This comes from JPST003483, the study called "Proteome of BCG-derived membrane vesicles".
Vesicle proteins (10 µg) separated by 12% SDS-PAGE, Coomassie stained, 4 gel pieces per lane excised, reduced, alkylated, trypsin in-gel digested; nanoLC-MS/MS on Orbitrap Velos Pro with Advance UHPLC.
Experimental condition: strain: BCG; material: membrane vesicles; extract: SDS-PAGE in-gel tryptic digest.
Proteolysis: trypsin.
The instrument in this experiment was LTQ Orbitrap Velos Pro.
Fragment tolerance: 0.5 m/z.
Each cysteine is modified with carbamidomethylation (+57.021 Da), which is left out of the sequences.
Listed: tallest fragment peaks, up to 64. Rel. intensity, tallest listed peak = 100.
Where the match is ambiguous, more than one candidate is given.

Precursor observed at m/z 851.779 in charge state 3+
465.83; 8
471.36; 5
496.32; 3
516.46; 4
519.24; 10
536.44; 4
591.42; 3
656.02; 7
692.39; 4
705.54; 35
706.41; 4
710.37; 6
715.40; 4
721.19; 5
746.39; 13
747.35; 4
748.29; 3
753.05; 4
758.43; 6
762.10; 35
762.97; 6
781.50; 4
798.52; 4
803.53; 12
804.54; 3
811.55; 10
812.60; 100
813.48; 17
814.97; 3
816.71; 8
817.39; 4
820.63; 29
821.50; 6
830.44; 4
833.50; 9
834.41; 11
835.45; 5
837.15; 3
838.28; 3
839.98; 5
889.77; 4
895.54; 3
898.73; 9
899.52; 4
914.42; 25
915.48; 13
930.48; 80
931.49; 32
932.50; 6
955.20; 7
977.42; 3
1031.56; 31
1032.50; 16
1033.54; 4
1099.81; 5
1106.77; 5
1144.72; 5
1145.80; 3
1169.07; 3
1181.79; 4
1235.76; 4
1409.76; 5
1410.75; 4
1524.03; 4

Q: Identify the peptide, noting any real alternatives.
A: DWDDLLRPGIEVITPSPLSSGSAK 0.99

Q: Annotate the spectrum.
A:
- 465.83: y10 2+
- 519.24: y6-NH3
- 591.42: b10 2+
- 705.54: b12 2+
- 746.39: y8
- 747.35: y8 M+1
- 758.43: b6
- 762.10: b13 2+
- 803.53: b14-H2O 2+
- 811.55: y17-H2O 2+
- 812.60: b14 2+
- 820.63: y17 2+
- 833.50: y9
- 898.73: y18 2+
- 914.42: b7
- 915.48: b7 M+1
- 930.48: y10
- 931.49: y10 M+1
- 955.20: y19 2+
- 1031.56: y11
- 1032.50: y11 M+1
- 1144.72: y12
- 1145.80: y12 M+1
- 1409.76: b12
- 1410.75: b12 M+1

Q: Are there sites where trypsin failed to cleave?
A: No missed sites.